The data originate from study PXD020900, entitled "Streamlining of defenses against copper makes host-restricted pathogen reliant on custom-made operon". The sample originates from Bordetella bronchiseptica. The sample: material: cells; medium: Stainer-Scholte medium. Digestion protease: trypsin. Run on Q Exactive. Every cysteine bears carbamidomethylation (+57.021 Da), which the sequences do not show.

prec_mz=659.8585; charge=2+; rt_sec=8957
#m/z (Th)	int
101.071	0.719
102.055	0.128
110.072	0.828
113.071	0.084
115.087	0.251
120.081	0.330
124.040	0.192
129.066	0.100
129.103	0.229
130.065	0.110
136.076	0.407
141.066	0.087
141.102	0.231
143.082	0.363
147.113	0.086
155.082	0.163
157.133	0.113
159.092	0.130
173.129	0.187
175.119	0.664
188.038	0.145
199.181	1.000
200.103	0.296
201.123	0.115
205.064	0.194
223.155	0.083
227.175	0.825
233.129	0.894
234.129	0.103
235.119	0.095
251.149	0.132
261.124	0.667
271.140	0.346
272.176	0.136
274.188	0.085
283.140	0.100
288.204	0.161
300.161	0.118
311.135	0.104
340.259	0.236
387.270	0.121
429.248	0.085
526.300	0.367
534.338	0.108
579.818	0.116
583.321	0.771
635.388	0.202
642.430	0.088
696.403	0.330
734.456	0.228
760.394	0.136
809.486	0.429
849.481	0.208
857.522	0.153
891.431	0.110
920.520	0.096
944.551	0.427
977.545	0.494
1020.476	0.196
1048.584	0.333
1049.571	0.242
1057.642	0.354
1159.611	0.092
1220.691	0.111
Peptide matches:
1. AAQAGADVTFLVR (confident, 99%)
Formula: C58H95N17O18 | Calculated monoisotopic mass: 1317.7041 Da | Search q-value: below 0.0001 | Source protein: 2-dehydropantoate 2-reductase (L490_4808, A0ABR4RHB5) | Protein's organism: Bordetella bronchiseptica | Order not fixed by the main ion series: none
Matched peaks: immonium Q = 101.071; y1 = 175.119; y9 = 977.545; b2 = 143.082; b3 = 271.140; y10 = 1048.584; immonium F = 120.081; internal AGA = 200.103; a2 = 115.087; y6 = 734.456; y7 = 849.481; y5 = 635.388; y3 = 387.270; y11-H2O^2 = 579.818; y4 = 534.338; y8 = 920.520; y11-NH3 = 1159.611; y2 = 274.188